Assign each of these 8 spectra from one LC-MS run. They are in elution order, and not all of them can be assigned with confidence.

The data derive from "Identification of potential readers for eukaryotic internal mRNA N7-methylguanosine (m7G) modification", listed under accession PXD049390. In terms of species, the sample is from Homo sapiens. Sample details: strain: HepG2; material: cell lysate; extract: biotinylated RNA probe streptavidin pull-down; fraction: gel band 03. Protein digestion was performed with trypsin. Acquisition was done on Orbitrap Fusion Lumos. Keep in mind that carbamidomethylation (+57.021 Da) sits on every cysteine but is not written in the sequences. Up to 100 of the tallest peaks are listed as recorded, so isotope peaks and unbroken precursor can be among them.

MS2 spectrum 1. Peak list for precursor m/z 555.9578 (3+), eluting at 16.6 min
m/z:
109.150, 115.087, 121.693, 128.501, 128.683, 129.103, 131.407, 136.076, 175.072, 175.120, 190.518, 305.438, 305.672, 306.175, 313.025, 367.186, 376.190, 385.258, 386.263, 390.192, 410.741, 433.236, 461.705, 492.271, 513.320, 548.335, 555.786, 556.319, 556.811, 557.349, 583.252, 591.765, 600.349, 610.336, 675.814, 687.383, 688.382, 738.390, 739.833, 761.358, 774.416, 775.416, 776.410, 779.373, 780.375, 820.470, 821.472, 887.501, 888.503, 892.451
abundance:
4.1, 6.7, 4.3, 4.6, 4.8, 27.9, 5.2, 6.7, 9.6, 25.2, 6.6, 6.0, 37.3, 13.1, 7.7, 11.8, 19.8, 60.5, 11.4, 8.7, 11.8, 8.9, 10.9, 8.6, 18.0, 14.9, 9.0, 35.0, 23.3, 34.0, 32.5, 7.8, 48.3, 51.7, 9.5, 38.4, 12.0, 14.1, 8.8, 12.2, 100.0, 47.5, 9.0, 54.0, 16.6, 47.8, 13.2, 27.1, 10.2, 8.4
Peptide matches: {"SQ(deam)QHTPVLSSSQPLR": "60%", "SQQ(deam)HTPVLSSSQPLR": "35%"}
The doubt is over which residue is modified.
Peak labels under the best match: 175.120 is y1, 385.258 is y3, 513.320 is y4, 600.349 is y5, 687.383 is y6, 774.416 is y7, 887.501 is y8, 583.252 is b5, 779.373 is b7, 390.192 is b7²⁺, 892.451 is b8, 761.358 is b7-H2O, 175.072 is int. SS, 386.263 is y3 isotope, 688.382 is y6 isotope, 775.416 is y7 isotope, 780.375 is b7 isotope, 888.503 is y8 isotope

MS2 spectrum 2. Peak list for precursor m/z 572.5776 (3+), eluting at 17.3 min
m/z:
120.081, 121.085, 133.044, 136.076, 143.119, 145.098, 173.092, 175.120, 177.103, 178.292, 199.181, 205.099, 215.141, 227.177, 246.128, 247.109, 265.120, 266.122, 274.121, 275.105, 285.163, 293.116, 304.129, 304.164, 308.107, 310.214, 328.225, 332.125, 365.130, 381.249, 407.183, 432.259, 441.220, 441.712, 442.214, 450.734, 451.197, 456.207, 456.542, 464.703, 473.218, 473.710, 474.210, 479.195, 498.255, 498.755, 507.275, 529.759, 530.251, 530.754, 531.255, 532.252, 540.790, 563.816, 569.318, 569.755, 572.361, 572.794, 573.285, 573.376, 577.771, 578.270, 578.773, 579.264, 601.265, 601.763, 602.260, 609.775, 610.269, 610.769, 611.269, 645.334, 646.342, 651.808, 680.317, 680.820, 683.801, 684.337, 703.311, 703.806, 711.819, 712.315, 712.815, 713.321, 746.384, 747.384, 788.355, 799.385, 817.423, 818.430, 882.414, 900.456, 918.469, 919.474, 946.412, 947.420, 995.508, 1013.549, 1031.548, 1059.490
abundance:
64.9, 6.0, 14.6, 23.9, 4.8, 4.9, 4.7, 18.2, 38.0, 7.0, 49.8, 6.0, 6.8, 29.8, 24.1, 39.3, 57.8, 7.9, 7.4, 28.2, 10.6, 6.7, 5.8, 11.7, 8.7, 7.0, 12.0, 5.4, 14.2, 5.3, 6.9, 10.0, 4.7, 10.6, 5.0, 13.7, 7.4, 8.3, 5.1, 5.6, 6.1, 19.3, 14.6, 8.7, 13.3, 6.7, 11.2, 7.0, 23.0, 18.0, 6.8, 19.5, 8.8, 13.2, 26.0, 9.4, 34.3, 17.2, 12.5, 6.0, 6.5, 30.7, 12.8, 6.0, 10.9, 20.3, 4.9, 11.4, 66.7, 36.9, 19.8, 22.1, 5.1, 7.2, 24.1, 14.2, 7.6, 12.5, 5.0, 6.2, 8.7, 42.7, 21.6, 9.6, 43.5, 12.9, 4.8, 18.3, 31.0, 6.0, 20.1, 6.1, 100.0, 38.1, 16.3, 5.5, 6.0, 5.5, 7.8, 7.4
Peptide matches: {"EYGFCIM(ox)DN(deam)HKER": "99%"}
Matched intensity: 51%
Peak labels: 175.120 is y1, 304.164 is y2, 432.259 is y3, 569.318 is y4, 285.163 is y4²⁺, 684.337 is y5, 799.385 is y6, 946.412 is y7, 473.710 is y7²⁺, 1059.490 is y8, 530.251 is y8²⁺, 610.269 is y9²⁺, 683.801 is y10²⁺, 712.315 is y11²⁺, 293.116 is b2, 882.414 is y7-CH4SO, 441.712 is y7-CH4SO²⁺, 464.703 is y7-H2O²⁺, 498.255 is y8-CH4SO²⁺, 578.270 is y9-CH4SO²⁺, 601.265 is y9-H2O²⁺, 680.317 is y11-CH4SO²⁺, 703.311 is y11-H2O²⁺, 703.806 is y11-NH3²⁺, 275.105 is b2-H2O, 332.125 is b3-H2O, 479.195 is b4-H2O, 265.120 is a2, 365.130 is int. GFC, 120.081 is immonium F, 133.044 is immonium C(cam), 136.076 is immonium Y, 121.085 is immonium F isotope, 266.122 is a2 isotope, 442.214 is y7-CH4SO²⁺ isotope, 474.210 is y7²⁺ isotope, 498.755 is y8-CH4SO²⁺ isotope, 530.754 is y8²⁺ isotope, 531.255 is y8²⁺ 2nd isotope, 578.773 is y9-CH4SO²⁺ isotope, 610.769 is y9²⁺ isotope, 611.269 is y9²⁺ 2nd isotope, 680.820 is y11-CH4SO²⁺ isotope, 712.815 is y11²⁺ isotope, 713.321 is y11²⁺ 2nd isotope, 947.420 is y7 isotope

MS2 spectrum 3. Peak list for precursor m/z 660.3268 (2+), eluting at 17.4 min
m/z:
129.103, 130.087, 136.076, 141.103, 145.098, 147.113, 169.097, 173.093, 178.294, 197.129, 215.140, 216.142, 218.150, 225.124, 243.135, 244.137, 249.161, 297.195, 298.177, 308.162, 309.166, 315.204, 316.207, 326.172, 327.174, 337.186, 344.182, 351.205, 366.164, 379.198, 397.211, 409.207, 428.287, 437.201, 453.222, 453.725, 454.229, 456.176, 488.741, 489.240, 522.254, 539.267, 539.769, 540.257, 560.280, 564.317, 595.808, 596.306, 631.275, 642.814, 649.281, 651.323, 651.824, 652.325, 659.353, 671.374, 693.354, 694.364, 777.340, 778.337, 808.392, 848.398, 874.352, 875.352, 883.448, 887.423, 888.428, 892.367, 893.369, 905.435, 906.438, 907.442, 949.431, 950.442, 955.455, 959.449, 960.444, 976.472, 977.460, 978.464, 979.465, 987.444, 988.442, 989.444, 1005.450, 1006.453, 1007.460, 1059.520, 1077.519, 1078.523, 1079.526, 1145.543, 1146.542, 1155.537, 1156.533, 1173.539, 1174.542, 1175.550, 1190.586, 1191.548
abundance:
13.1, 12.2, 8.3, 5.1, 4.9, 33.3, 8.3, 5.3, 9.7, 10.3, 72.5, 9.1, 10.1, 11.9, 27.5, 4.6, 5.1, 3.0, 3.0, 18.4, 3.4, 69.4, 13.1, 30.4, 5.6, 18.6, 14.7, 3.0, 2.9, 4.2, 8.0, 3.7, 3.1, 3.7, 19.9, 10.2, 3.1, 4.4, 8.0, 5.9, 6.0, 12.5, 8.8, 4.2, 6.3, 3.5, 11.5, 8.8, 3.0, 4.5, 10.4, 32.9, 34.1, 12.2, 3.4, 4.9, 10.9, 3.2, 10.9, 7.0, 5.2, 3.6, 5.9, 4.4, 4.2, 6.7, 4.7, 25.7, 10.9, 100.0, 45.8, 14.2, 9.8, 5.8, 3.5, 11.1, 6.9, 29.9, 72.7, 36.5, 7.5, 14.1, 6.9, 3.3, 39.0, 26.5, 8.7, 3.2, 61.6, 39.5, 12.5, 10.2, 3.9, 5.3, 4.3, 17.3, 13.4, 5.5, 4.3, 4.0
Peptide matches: {"ELTAPDENIPAK and a sodium ion in place of a proton (+21.982 Da), position not fixed by the fragments": "90%"}
Peak labels: 147.113 is y1, 218.150 is y2, 315.204 is y3, 428.287 is y4, 671.374 is y6, 905.435 is y8, 453.222 is y8²⁺, 976.472 is y9, 488.741 is y9²⁺, 1077.519 is y10, 539.267 is y10²⁺, 595.808 is y11²⁺, 243.135 is b2, 344.182 is b3, 649.281 is b6, 892.367 is b8, 1005.450 is b9, 1173.539 is b11, 129.103 is y1-H2O, 130.087 is y1-NH3, 297.195 is y3-H2O, 298.177 is y3-NH3, 887.423 is y8-H2O, 959.449 is y9-NH3, 1059.520 is y10-H2O, 225.124 is b2-H2O, 326.172 is b3-H2O, 397.211 is b4-H2O, 631.275 is b6-H2O, 874.352 is b8-H2O, 987.444 is b9-H2O, 1155.537 is b11-H2O, 215.140 is a2, 977.460 is a9, 1145.543 is a11, 651.323 is prec-H2O²⁺, 141.103 is int. AP-CO, 145.098 is int. TA-CO, 169.097 is int. AP, 173.093 is int. TA, 454.229 is int. ENIP, 216.142 is a2 isotope, 244.137 is b2 isotope, 316.207 is y3 isotope, 327.174 is b3-H2O isotope, 453.725 is y8²⁺ isotope, 489.240 is y9²⁺ isotope, 539.769 is y10²⁺ isotope, 596.306 is y11²⁺ isotope, 651.824 is prec-H2O²⁺ isotope, 652.325 is prec-H2O²⁺ 2nd isotope, 875.352 is b8-H2O isotope, 888.428 is y8-H2O isotope, 893.369 is b8 isotope, 906.438 is y8 isotope, 907.442 is y8 2nd isotope, 978.464 is a9 isotope, 979.465 is a9 2nd isotope, 988.442 is b9-H2O isotope, 989.444 is b9-H2O 2nd isotope, 1006.453 is b9 isotope, 1007.460 is b9 2nd isotope, 1078.523 is y10 isotope, 1079.526 is y10 2nd isotope, 1146.542 is a11 isotope, 1156.533 is b11-H2O isotope, 1174.542 is b11 isotope, 1175.550 is b11 2nd isotope

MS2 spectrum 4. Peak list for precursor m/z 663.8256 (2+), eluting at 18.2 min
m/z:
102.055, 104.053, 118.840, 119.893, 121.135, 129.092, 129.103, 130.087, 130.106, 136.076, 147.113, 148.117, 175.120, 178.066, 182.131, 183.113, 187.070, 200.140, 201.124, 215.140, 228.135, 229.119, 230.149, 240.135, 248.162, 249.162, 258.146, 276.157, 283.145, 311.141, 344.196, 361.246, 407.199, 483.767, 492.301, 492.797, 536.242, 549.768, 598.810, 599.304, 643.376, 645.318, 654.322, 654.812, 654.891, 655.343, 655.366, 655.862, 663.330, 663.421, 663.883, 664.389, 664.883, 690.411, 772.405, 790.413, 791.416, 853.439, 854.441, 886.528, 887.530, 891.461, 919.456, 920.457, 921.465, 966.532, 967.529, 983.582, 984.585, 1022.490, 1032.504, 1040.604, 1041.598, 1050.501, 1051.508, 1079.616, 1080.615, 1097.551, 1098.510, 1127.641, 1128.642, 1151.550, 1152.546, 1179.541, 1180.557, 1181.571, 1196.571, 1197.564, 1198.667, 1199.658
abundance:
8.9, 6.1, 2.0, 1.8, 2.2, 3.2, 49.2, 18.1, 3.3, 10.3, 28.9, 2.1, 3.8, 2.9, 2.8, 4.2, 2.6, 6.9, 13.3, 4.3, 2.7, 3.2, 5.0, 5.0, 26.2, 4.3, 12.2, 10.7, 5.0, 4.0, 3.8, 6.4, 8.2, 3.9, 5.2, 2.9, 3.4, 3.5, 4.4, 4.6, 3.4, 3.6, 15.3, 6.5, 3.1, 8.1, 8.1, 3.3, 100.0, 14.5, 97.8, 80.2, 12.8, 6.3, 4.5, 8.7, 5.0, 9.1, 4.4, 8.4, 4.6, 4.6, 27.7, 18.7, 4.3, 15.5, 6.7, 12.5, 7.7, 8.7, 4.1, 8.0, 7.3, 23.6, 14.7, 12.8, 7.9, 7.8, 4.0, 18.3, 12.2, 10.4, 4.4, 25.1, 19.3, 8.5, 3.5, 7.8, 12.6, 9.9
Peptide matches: {"EVYRLEEMEK as its M+1 isotope": "99%"}
Matched intensity: 44%
Peak labels: 147.113 is y1, 276.157 is y2, 407.199 is y3, 536.242 is y4, 598.810 is y9²⁺, 229.119 is b2, 790.413 is b6, 919.456 is b7, 1050.501 is b8, 1179.541 is b9, 129.103 is y1-H2O, 130.087 is y1-NH3, 258.146 is y2-H2O, 772.405 is b6-H2O, 102.055 is a1, 201.124 is a2, 891.461 is a7, 1151.550 is a9, 654.322 is prec-H2O²⁺, 654.812 is prec-NH3²⁺, 663.330 is prec²⁺, 104.053 is immonium M, 136.076 is immonium Y, 130.106 is y1-H2O isotope, 148.117 is y1 isotope, 791.416 is b6 isotope, 920.457 is b7 isotope, 921.465 is b7 2nd isotope, 1051.508 is b8 isotope, 1152.546 is a9 isotope

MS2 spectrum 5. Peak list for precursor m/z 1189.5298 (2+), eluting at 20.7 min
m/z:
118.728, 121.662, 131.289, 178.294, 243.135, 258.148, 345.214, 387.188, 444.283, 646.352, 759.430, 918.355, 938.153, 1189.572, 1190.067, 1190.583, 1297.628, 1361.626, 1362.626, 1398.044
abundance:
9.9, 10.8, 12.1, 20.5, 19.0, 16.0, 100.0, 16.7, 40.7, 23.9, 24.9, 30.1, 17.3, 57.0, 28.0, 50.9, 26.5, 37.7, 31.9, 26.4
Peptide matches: {"LESGLTN(deam)GDEPM(ox)DQDLSDVPTK": "90%"}
Matched intensity: 56%
Peak labels: 345.214 is y3, 444.283 is y4, 646.352 is y6, 759.430 is y7, 1361.626 is y12, 243.135 is b2, 387.188 is b4, 1297.628 is y12-CH4SO, 258.148 is int. SGL, 1362.626 is y12 isotope

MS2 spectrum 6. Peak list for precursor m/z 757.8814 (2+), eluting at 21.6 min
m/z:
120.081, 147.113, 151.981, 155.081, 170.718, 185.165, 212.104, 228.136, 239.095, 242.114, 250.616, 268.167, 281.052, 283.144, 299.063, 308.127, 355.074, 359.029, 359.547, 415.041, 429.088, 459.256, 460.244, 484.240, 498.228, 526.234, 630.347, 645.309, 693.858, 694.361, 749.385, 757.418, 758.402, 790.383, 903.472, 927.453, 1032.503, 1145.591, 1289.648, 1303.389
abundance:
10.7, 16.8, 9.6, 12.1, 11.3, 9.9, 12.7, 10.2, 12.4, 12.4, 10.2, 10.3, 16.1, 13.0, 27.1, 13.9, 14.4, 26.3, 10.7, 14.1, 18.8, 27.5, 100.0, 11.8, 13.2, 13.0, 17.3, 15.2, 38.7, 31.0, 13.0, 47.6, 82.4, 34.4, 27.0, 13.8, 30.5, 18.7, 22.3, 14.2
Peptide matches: {"AGPGSLELCGLPSQ(deam)K": "95%"}
Matched intensity: 49%
Peak labels: 147.113 is y1, 460.244 is y4, 630.347 is y6, 790.383 is y7, 903.472 is y8, 1032.503 is y9, 1145.591 is y10, 1289.648 is y12, 693.858 is y13²⁺, 283.144 is b4, 749.385 is prec-NH3²⁺, 155.081 is int. GP, 212.104 is int. GPG, 242.114 is int. PGS, 268.167 is int. GLP, 484.240 is int. PGSLE, 694.361 is y13²⁺ isotope

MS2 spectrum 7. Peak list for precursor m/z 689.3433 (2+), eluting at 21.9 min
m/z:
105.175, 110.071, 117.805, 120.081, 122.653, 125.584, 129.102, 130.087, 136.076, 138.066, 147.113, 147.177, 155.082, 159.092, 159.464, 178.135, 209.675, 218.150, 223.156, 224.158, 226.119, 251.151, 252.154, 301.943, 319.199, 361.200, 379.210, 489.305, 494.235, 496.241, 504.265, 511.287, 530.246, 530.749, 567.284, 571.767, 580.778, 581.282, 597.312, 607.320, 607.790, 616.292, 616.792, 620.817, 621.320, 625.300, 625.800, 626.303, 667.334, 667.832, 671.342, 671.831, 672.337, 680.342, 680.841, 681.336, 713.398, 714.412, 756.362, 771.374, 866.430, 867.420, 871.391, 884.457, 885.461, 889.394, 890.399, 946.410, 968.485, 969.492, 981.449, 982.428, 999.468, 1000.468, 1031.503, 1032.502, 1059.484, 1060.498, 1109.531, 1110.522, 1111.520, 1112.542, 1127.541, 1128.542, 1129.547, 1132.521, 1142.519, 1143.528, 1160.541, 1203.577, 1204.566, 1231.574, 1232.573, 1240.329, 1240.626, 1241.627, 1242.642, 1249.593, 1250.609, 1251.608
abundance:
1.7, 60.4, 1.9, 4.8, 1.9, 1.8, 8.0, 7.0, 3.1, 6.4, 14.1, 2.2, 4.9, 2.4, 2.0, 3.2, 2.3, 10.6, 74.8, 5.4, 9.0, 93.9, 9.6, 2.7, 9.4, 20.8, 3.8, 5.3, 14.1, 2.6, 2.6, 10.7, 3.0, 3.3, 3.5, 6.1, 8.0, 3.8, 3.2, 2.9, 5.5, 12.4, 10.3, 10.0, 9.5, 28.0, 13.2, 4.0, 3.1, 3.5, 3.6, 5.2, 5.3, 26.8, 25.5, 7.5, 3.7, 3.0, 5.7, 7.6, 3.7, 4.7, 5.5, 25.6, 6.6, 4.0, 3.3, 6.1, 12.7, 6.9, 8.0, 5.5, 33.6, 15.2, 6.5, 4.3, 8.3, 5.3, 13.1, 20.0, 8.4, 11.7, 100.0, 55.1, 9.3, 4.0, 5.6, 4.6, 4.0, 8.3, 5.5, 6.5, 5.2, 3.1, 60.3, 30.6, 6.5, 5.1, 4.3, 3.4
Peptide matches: {"HLQDLMEGLTAK and a sodium ion in place of a proton (+21.982 Da), position not fixed by the fragments": "90%"}
Peak labels: 147.113 is y1, 218.150 is y2, 319.199 is y3, 489.305 is y5, 771.374 is y7, 884.457 is y8, 1127.541 is y10, 1240.626 is y11, 620.817 is y11²⁺, 251.151 is b2, 379.210 is b3, 494.235 is b4, 607.320 is b5, 889.394 is b7, 946.410 is b8, 1059.484 is b9, 530.246 is b9²⁺, 1160.541 is b10, 580.778 is b10²⁺, 1231.574 is b11, 616.292 is b11²⁺, 129.102 is y1-H2O, 130.087 is y1-NH3, 867.420 is y8-NH3, 1109.531 is y10-H2O, 1110.522 is y10-NH3, 361.200 is b3-H2O, 1142.519 is b10-H2O, 571.767 is b10-H2O²⁺, 223.156 is a2, 1031.503 is a9, 1203.577 is a11, 680.342 is prec-H2O²⁺, 110.071 is immonium H, 224.158 is a2 isotope, 252.154 is b2 isotope, 530.749 is b9²⁺ isotope, 581.282 is b10²⁺ isotope, 616.792 is b11²⁺ isotope, 621.320 is y11²⁺ isotope, 680.841 is prec-H2O²⁺ isotope, 885.461 is y8 isotope, 890.399 is b7 isotope, 1032.502 is a9 isotope, 1111.520 is y10-NH3 isotope, 1128.542 is y10 isotope, 1129.547 is y10 2nd isotope, 1143.528 is b10-H2O isotope, 1232.573 is b11 isotope, 1241.627 is y11 isotope

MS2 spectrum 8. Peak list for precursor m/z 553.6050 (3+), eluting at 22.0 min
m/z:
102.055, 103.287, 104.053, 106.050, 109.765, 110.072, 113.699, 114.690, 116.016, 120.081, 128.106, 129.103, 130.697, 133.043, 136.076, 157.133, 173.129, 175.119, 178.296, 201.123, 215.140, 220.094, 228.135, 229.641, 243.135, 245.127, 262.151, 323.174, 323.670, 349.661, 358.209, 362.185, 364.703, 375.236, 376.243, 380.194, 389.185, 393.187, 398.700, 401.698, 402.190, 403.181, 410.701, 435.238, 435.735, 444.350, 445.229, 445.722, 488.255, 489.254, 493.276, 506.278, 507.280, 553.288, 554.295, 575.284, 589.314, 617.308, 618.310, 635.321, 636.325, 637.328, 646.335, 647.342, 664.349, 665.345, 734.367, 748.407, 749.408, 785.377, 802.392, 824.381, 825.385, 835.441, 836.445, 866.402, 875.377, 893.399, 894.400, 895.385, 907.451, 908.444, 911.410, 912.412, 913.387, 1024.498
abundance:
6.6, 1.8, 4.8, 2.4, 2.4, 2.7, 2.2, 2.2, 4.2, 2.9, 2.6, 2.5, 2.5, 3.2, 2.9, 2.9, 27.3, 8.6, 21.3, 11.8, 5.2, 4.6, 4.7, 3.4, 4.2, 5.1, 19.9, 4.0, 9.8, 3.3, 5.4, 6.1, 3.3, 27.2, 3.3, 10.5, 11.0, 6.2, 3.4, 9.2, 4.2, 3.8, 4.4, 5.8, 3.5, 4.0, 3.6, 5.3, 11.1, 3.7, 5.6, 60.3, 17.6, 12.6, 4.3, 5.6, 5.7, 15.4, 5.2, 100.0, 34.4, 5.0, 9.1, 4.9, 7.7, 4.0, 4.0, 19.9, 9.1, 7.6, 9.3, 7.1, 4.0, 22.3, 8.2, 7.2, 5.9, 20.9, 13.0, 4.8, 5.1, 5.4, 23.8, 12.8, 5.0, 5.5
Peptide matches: {"EIHLNGCSLEMLSR": "99%"}
Matched intensity: 72%
Peak labels: 175.119 is y1, 262.151 is y2, 375.236 is y3, 506.278 is y4, 635.321 is y5, 748.407 is y6, 835.441 is y7, 243.135 is b2, 380.194 is b3, 493.276 is b4, 664.349 is b6, 824.381 is b7, 911.410 is b8, 1024.498 is b9, 245.127 is y2-NH3, 358.209 is y3-NH3, 617.308 is y5-H2O, 362.185 is b3-H2O, 589.314 is b5-H2O, 646.335 is b6-H2O, 323.670 is b6-H2O²⁺, 893.399 is b8-H2O, 102.055 is a1, 215.140 is a2, 173.129 is int. SL-CO, 201.123 is int. SL, 228.135 is int. LN, 104.053 is immonium M, 110.072 is immonium H, 133.043 is immonium C(cam), 376.243 is y3 isotope, 507.280 is y4 isotope, 618.310 is y5-H2O isotope, 636.325 is y5 isotope, 637.328 is y5 2nd isotope, 647.342 is b6-H2O isotope, 749.408 is y6 isotope, 825.385 is b7 isotope, 836.445 is y7 isotope, 894.400 is b8-H2O isotope, 912.412 is b8 isotope